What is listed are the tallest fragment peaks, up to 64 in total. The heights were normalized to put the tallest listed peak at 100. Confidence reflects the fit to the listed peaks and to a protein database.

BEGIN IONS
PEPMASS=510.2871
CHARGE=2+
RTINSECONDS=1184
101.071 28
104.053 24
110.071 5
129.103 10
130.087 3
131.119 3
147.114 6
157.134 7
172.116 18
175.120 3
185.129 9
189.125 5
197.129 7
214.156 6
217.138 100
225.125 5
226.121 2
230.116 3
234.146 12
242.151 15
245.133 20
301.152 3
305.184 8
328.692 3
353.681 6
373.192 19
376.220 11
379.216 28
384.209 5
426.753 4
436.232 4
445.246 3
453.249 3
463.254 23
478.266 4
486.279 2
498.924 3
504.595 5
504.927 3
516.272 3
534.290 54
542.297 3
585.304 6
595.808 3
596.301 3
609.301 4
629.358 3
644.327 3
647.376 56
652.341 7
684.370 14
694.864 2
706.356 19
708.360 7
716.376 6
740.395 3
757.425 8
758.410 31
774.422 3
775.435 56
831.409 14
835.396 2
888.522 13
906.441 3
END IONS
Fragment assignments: y_1+ (147.11); y_2+ (234.15); y_3+ (305.18); y_4+ (376.22); y_5+ (463.25); y_6+ (534.29); y_7+ (647.38); y_8+ (775.44); y_9+ (888.52); b_2+ (245.13); b_3+ (373.19); b_4+ (486.28); y_1-H2O+ (129.10); y_1-NH3+ (130.09); y_5-H2O+ (445.25); y_8-H2O+ (757.43); y_8-NH3+ (758.41); y_8-H2O++ (379.22); a_2+ (217.14); int IA-CO (157.13); int IA (185.13); int LQ-CO (214.16); int ASA (230.12); int LQ (242.15); int ASAA (301.15); immonium Q (101.07); immonium M (104.05)
Proposed peptide: MLQIASAASK (good)
Theoretical neutral mass: 1018.5481 Da
Precursor mass error: +11.3 ppm
Share of listed intensity explained: 74%
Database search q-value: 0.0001
Neutral mass: 1018.560 Da

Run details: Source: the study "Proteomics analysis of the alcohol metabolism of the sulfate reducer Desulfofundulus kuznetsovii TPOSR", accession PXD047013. The biological material was derived from Desulfofundulus sp. TPOSR. The sample: strain: TPOSR (DSM 110707); genome: GCF_011393055.1; material: cells; treatment: lactate (20 mM) as electron donor; time: mid-exponential phase. The digesting enzyme was trypsin. Fragmentation by HCD; spectra measured on Orbitrap Exploris 480.